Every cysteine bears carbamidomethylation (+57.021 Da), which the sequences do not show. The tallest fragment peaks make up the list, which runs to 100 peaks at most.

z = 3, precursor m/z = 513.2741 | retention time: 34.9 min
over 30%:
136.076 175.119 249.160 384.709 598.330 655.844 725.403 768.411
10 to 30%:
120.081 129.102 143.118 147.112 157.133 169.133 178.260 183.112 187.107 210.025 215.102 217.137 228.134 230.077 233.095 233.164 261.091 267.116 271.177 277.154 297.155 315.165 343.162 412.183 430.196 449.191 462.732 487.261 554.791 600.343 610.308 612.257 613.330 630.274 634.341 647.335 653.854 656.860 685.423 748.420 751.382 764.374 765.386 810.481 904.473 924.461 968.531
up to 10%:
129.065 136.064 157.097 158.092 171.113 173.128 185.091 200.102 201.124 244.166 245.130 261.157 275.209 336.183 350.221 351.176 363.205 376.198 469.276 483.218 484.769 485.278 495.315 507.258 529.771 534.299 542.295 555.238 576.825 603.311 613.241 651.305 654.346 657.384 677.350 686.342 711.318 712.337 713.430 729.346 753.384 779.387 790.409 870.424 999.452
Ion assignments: y1 +R 175.119, y4 +STK(+43.01) 534.299, y5²⁺ +H 336.183, y6 +P 768.411, y6²⁺ 384.709, y8 +SI 968.531, y8²⁺ 484.769, y11²⁺ +GGL 598.330, y12²⁺ +D 655.844, b2 +GA 129.065, b3 +V 228.134, b4 +D 343.162, y1-NH3 158.092, y6-NH3 751.382, y6-NH3²⁺ 376.198, y12-NH3²⁺ 647.335, a4 315.165, internal DGG 230.077
Proposed peptide: GAVDGGLSIPHSTK(+43.01)R (confidence 75%)
Measured neutral mass: 1536.800 Da

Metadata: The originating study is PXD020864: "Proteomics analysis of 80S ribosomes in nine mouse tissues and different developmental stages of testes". Organism: Mus musculus. The study profiles the protein composition of 80S monosomes purified from nine adult mouse tissues to look for tissue-specific ribosome heterogeneity. It also profiles testes at 1, 2, 3 and 4 weeks after birth to follow ribosome composition during testis development. Recorded for this sample: material: kidney; time: adult; extract: 80S ribosome (monosome) proteins. The digestion used trypsin. Instrument: Orbitrap Fusion Lumos, HCD.